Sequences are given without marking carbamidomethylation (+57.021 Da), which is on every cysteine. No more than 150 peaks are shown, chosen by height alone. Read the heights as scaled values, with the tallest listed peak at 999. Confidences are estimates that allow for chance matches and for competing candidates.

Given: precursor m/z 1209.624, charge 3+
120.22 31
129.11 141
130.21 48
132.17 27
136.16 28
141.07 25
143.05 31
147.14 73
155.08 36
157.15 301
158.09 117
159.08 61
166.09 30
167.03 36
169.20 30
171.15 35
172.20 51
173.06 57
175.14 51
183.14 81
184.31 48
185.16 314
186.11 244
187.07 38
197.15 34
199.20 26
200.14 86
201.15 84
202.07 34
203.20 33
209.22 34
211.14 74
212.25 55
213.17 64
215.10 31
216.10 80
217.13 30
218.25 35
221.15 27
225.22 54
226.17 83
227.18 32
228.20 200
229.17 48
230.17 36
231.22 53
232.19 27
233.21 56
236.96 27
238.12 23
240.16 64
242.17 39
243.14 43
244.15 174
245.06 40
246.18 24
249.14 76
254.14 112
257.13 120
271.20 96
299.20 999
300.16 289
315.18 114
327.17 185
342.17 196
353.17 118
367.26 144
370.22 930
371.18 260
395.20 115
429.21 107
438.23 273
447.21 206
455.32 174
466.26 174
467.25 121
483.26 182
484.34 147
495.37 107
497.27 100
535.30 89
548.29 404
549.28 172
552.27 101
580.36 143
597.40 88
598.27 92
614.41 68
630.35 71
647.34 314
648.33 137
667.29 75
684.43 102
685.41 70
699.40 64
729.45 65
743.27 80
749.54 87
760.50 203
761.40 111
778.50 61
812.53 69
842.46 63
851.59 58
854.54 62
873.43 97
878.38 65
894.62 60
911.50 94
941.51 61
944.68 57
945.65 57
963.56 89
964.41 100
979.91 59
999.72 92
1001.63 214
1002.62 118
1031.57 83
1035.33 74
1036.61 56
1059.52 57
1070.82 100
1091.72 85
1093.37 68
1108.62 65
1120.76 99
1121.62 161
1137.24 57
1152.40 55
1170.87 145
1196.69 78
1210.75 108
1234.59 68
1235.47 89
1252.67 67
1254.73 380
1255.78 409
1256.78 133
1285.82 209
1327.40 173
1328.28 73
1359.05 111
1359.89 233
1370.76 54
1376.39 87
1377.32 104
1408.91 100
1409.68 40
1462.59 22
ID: ALNALNSQVM[+15.9949]TEVTAAAAELDKDPGVGAIIVTGNEK [99%]
Molecular formula: C154H260N42O56S | Matched intensity: 43% | Source protein: Probable enoyl-CoA hydratase echA8 (MSMEG_5277, A0R2Y5) | Position in protein: 25-60
Marked peaks:
ion	m/z
y_1-H2O	129.11
y_1	147.14
a_2	157.15
b_2	185.16
a_3	271.20
b_3	299.20
b_4-NH3	353.17
b_4	370.22
b_4 iso1	371.18
y_4-H2O	429.21
y_4	447.21
a_5	455.32
b_5-NH3	466.26
b_5	483.26
y_5	548.29
y_5 iso1	549.28
b_6-NH3 or b_11 2+	580.36
b_6	597.40
y_6-NH3	630.35
y_6	647.34
y_6 iso1	648.33
b_7	684.43
y_15 2+	749.54
y_7	760.50
y_7 iso1	761.40
b_8	812.53
y_8	873.43
b_9	911.50
y_9	944.68
y_19 2+	963.56
y_10	1001.63
y_10 iso1	1002.62
y_23 2+ or b_22-H2O 2+	1120.76
y_13	1254.73
y_27 2+	1359.05

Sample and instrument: Source organism: Mycolicibacterium smegmatis. Experimental condition: material: whole cells; medium: Middlebrook 7H9; time: mid-exponential phase (OD600 0.8); genotype: nagA deletion mutant. Digest: trypsin. MS/MS acquired on Orbitrap Fusion. Fragments were measured at unit resolution, so match them within 0.5 m/z.